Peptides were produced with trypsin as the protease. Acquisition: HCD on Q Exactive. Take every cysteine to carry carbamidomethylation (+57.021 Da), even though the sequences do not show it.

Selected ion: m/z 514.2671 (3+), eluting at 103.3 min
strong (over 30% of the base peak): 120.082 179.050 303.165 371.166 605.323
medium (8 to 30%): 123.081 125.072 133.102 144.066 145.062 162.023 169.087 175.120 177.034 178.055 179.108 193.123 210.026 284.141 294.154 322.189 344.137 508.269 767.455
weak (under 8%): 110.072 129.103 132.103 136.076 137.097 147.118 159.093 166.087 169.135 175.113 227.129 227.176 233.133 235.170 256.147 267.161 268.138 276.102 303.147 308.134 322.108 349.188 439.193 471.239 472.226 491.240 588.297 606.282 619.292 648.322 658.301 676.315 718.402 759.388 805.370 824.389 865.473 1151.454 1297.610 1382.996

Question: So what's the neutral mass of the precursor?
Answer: 1539.779 Da, obtained as 3 × (m/z − 1.00728).

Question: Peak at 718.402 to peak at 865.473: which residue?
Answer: The distance between the peaks is 147.071, which fits the residue mass of phenylalanine (F), 147.068.

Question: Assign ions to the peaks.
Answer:
175.120  y1 +R
322.189  y2 +F
508.269  y3 +W
605.323  y4 +P
303.165  y4^2
718.402  y5 +L
865.473  y6 +F
676.315  b6
491.240  y3-17
588.297  y4-17
658.301  b6-18
759.388  b7-64
805.370  b7-18
648.322  a6
276.102  int M(+15.99)GA
120.082  immonium F
159.093  immonium W

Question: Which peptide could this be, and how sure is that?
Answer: {"WTIM(+15.99)GAFLPWFR": "firm, 98%"}